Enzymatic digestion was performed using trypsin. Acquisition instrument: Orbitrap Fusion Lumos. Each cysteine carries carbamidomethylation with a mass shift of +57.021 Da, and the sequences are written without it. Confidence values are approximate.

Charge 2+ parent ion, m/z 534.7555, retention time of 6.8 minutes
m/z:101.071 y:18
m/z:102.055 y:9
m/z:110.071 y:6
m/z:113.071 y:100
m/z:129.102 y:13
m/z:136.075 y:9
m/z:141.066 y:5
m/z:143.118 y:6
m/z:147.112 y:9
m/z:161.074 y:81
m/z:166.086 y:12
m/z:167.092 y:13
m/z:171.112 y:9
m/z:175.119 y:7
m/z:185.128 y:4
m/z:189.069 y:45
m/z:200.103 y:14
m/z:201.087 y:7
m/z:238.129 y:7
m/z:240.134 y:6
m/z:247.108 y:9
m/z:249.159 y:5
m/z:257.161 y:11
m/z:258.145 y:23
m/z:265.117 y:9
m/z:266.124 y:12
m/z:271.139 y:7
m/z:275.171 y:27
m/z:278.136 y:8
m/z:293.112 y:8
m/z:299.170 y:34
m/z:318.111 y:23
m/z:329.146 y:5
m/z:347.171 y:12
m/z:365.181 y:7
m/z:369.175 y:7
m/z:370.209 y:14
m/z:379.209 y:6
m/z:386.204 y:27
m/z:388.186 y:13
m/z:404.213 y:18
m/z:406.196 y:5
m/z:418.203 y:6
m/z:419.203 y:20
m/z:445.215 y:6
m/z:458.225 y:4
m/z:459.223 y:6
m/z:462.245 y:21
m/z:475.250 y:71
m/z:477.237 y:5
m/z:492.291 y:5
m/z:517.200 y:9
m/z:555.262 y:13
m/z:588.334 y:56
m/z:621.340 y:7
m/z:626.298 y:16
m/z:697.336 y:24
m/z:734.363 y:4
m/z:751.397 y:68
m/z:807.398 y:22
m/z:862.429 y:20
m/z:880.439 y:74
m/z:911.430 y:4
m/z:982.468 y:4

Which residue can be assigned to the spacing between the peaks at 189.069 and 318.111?
Between the peaks lies a gap of 129.042, matching glutamate (E), for which the residue mass is 129.043.

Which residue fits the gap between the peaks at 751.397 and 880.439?
The residue mass of glutamate (E) is 129.043, which matches the gap of 129.042.

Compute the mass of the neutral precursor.
Using (m/z − 1.00728) × 2, the mass is 1067.496 Da.

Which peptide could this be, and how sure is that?
GMEYLAEQK (0.99)

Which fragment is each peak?
101.071 (immonium Q) | 102.055 (immonium E) | 129.102 (y(1)-H2O) | 136.075 (immonium Y) | 147.112 (y(1)) | 161.074 (a(2)) | 185.128 (int LA) | 189.069 (b(2)) | 201.087 (int AE) | 238.129 (y(4)^2+) | 257.161 (y(2)-H2O) | 258.145 (y(2)-NH3) | 265.117 (int EY-CO) | 275.171 (y(2)) | 293.112 (int EY) | 318.111 (b(3)) | 329.146 (int AEQ) | 386.204 (y(3)-H2O) | 388.186 (int EYL-H2O) | 404.213 (y(3)) | 406.196 (int EYL) | 458.225 (y(4)-NH3) | 475.250 (y(4)) | 477.237 (int EYLA) | 588.334 (y(5)) | 751.397 (y(6)) | 862.429 (y(7)-H2O) | 880.439 (y(7))